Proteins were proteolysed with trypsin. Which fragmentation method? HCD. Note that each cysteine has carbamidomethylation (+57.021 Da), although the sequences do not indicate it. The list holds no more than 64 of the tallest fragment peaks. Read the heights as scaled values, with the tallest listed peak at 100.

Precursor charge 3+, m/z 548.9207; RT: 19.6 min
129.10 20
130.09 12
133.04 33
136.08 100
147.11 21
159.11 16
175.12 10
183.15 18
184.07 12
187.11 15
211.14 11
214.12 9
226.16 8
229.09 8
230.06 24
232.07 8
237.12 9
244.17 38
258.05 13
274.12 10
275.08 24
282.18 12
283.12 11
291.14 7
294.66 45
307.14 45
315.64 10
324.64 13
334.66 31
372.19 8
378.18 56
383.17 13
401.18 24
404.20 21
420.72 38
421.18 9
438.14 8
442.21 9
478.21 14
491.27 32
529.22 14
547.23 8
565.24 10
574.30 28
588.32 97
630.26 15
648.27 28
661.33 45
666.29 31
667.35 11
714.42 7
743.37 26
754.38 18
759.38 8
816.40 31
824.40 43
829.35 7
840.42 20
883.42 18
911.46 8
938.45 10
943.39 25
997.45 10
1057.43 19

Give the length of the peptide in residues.
16 residues long.

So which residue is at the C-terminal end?
Lysine, K.

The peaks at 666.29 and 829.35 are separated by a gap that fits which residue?
With a residue mass of 163.06, tyrosine (Y) matches the gap of 163.06.

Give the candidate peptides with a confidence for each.
1. PGEHGSTYGGNPLACK: 0.99

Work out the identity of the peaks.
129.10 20 y1-H2O
130.09 12 y1-NH3
133.04 33 immonium C(cam)
136.08 100 immonium Y
147.11 21 y1
159.11 16 unassigned
175.12 10 unassigned
183.15 18 internal PL-CO
184.07 12 unassigned
187.11 15 unassigned
211.14 11 internal PL
214.12 9 unassigned
226.16 8 unassigned
229.09 8 internal GGN
230.06 24 unassigned
232.07 8 internal AC
237.12 9 unassigned
244.17 38 unassigned
258.05 13 unassigned
274.12 10 b6-H2O++
275.08 24 unassigned
282.18 12 internal PLA
283.12 11 b6++
291.14 7 unassigned
294.66 45 y5++
307.14 45 y2
315.64 10 unassigned
324.64 13 b7-H2O++
334.66 31 unassigned
372.19 8 unassigned
378.18 56 y3
383.17 13 internal HGST
401.18 24 unassigned
404.20 21 unassigned
420.72 38 unassigned
421.18 9 b4
438.14 8 unassigned
442.21 9 internal PLAC
478.21 14 b5
491.27 32 y4
529.22 14 b11++
547.23 8 b6-H2O
565.24 10 b6
574.30 28 unassigned
588.32 97 y5
630.26 15 unassigned
648.27 28 b7-H2O
661.33 45 unassigned
666.29 31 b7
667.35 11 unassigned
714.42 7 unassigned
743.37 26 unassigned
754.38 18 unassigned
759.38 8 y7
816.40 31 y8
824.40 43 unassigned
829.35 7 b8
840.42 20 unassigned
883.42 18 unassigned
911.46 8 unassigned
938.45 10 unassigned
943.39 25 b10
997.45 10 unassigned
1057.43 19 b11

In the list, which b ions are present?
b4, b5, b6, b7, b8, b10 and b11.